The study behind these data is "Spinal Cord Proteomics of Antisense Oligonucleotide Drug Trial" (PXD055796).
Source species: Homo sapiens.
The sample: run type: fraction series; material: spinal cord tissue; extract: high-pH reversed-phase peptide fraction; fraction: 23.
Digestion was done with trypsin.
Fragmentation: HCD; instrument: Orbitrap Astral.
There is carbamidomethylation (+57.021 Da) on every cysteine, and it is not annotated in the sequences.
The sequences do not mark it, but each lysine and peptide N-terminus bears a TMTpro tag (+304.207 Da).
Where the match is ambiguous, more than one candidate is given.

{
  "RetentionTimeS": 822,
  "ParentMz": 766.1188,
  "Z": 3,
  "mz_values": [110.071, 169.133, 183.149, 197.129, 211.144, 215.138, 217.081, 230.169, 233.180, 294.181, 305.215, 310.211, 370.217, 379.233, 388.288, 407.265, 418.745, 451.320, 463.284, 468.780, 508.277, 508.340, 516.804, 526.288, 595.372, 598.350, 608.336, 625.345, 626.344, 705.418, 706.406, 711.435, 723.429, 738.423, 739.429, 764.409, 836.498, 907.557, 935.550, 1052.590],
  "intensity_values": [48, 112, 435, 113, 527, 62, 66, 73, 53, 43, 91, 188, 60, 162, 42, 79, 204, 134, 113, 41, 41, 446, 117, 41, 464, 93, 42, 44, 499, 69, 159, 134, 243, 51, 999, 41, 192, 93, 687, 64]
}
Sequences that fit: {"GTYIPVPIVSELQSGK": "very strong, 99%"}
Calculated monoisotopic mass: 2295.3335 Da
Precursor error: +0.5 ppm
Bond coverage: 9 of 15
From protein: Coagulation factor XIII A chain (F13A1, P00488)
Species: Homo sapiens
Stretches of unproven order: G1-T2, P5-V6, P7-V9, S10-L12
Explained peaks: 169.133: int(PV-CO) | 183.149: int(IP-CO) | 197.129: int(PV) | 211.144: int(IP) | 217.081: int(SE) | 294.181: int(PVP) | 305.215: intact tag | 310.211: int(IPV) | 407.265: int(IPVP) | 451.320: y1 | 463.284: b2 | 508.340: y2 | 526.288: int(PIVSE) | 595.372: y3 | 598.350: a3 | 608.336: b3-H2O | 626.344: b3 | 705.418: y4-H2O | 706.406: y4-NH3 | 711.435: a4 | 723.429: y4 | 739.429: b4 | 907.557: a6 | 935.550: b6 | 1052.590: y7